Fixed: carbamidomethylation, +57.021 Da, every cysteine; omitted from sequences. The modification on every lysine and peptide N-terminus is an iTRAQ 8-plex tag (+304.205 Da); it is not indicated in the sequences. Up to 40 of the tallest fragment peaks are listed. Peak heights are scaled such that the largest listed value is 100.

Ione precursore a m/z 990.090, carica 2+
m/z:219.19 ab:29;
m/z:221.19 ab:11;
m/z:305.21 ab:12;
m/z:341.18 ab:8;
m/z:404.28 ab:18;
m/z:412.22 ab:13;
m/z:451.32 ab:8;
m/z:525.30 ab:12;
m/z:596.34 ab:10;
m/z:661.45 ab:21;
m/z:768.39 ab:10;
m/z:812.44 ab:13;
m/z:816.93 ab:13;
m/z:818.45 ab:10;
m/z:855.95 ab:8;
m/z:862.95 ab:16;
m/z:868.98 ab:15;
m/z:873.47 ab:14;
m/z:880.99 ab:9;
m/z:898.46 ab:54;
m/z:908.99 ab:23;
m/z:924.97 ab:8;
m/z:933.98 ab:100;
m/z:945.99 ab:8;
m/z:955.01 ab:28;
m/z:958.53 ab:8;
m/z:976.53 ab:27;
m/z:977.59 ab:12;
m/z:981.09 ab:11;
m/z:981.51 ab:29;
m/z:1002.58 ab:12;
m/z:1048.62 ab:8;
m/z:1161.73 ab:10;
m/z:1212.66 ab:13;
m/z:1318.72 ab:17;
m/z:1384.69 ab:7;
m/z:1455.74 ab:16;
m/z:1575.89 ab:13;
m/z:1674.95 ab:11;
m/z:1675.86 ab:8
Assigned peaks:
intact tag	305.21
b1	404.28
y1	451.32
y3	661.45
b5	818.45
y7	977.59
p-H2O^2+	981.09
b7	1002.58
y8	1048.62
y9	1161.73
b11	1318.72
y13	1575.89
Call: VALDDLAGSTAPLK, 0.90
Mods: only the fixed ones | Elemental formula: C74[13C]14H151N21[15N]2O27 | Calculated monoisotopic mass: 1978.1560 Da | Share of listed intensity explained: 23% | Order not fixed by the main ion series: A2-D5, G8-A11, P12-L13

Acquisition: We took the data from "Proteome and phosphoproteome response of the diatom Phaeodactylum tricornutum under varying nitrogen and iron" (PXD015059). Taxon: Phaeodactylum tricornutum. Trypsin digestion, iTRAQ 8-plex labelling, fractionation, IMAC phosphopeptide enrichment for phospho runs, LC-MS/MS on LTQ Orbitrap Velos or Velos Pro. The sample: material: cells. Proteins were digested with trypsin. MS used: LTQ Orbitrap Velos.